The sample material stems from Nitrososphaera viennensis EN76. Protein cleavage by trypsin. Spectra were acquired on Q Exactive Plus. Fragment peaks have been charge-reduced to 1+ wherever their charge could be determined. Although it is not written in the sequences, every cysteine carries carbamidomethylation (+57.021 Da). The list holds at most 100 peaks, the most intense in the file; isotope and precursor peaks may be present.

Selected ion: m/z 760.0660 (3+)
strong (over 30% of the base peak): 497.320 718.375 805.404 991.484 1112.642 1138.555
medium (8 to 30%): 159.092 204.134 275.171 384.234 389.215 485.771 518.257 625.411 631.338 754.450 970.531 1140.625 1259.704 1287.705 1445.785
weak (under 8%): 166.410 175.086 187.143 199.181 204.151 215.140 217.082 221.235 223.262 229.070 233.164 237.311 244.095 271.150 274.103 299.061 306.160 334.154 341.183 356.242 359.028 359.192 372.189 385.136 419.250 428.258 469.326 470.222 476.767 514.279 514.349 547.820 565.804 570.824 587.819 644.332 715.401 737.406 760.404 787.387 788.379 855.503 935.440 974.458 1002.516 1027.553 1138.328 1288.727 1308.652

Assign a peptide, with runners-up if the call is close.
RNILKETDGIFWSSIENAGK
Posterior probability: 99%

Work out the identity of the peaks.
159.092 -> imm W, 204.134 -> y2, 217.082 -> int(TD), 244.095 -> int(EN), 271.150 -> b2, 274.103 -> int(TDG), 275.171 -> y3, 306.160 -> int(FW-28), 334.154 -> int(FW), 341.183 -> int(KET-18), 356.242 -> a3, 359.192 -> int(KET), 372.189 -> y4-17, 384.234 -> b3, 389.215 -> y4, 419.250 -> b7-18^2, 428.258 -> b7^2, 469.326 -> a4, 476.767 -> b8-18^2, 485.771 -> b8^2, 497.320 -> b4, 514.279 -> b9^2, 518.257 -> y5, 570.824 -> b10^2, 625.411 -> b5, 631.338 -> y6, 718.375 -> y7, 737.406 -> b12^2, 754.450 -> b6, 787.387 -> y8-18, 788.379 -> y8-17, 805.404 -> y8, 855.503 -> b7, 970.531 -> b8, 974.458 -> y9-17, 991.484 -> y9, 1002.516 -> b17^2, 1027.553 -> b9, 1112.642 -> a10, 1138.555 -> y10, 1140.625 -> b10, 1259.704 -> a11, 1287.705 -> b11, 1308.652 -> y12

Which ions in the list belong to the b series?
b2, b3, b4, b5, b6, b7, b8, b9, b10, b11, b12 and b17.

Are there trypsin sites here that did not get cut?
2 missed, following R1 and K5.